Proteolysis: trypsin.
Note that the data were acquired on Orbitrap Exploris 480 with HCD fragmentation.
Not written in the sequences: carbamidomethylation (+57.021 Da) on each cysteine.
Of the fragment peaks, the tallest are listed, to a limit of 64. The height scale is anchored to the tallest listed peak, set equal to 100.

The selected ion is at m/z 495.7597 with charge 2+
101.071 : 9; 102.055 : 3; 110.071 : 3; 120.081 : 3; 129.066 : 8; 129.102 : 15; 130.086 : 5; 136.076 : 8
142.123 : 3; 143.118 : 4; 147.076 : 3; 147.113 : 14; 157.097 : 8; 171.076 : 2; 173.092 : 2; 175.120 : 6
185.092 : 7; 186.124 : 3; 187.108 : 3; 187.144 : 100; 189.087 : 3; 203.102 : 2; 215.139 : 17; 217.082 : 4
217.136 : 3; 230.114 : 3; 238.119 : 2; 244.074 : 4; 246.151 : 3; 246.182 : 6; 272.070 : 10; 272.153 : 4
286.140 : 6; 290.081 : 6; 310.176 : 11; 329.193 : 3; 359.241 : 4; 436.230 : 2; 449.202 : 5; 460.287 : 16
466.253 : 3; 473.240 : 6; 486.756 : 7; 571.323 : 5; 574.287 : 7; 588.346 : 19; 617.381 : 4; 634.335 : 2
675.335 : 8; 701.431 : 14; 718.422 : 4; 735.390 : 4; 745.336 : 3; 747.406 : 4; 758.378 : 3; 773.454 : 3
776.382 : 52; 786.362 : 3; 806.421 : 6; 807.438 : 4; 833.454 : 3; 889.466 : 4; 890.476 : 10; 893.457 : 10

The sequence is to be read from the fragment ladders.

Neutral mass 989.505 Da (precursor m/z 495.7597, 2+).

The y series is read from the C-terminus and starts from water plus a proton (19.018):
y1 147.113: +128.095 = K
y2 310.176: +163.063 = Y
y3 473.240: +163.064 = Y
y4 574.287: +101.047 = T
y5 675.335: +101.048 = T
y6 776.382: +101.047 = T
y7 889.466: +113.084 = L/I
Intact peptide (MH+) less the final y ion: 101.05 = T

The matching peptide is TLTTTYYK; 989.507 Da is its calculated mass. Telling L from I takes more than these masses.

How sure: 99%
Assignments:
187.144: a2
776.382: y6
215.139: b2
129.102: y1-H2O
147.113: y1
310.176: y2
675.335: y5
136.076: imm Y
486.756: prec-H2O 2+
574.287: y4
185.092: internal TT-H2O
473.240: y3
130.086: y1-NH3
889.466: y7
758.378: y6-H2O
203.102: internal TT
436.230: y7-H2O 2+